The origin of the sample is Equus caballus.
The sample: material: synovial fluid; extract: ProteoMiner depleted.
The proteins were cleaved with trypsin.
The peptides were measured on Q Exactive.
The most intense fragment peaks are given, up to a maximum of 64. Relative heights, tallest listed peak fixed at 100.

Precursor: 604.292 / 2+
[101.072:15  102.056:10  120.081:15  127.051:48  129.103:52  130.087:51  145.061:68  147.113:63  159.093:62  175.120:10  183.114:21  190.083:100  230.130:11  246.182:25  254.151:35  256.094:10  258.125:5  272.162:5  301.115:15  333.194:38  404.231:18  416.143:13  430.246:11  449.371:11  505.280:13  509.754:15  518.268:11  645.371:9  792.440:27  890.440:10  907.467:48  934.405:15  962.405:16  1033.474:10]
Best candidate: (+57.02)-DQDFNREVK [high]
Molecular formula: C50H78N16O19
Calculated mass: 1206.5629 Da
Intensity explained: 54%
Backbone bonds with an ion: 6 of 8
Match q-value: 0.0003
Protein's organism: Equus caballus
Observed mass: 1206.569 Da
Order taken from the database: N5-E7
Assignments: 147.113 -> y1 +K, 246.182 -> y2 +V, 645.371 -> y5 +NRE, 792.440 -> y6 +F, 907.467 -> y7 +D, 518.268 -> y8^2 +Q, 301.115 -> b2 +(+57.02)-DQ, 416.143 -> b3 +D, 962.405 -> b7, 129.103 -> y1-H2O, 130.087 -> y1-NH3, 890.440 -> y7-NH3, 509.754 -> y8-NH3^2, 145.061 -> a1, 934.405 -> a7, 101.072 -> Imm-Q, 102.056 -> Imm-E, 120.081 -> Imm-F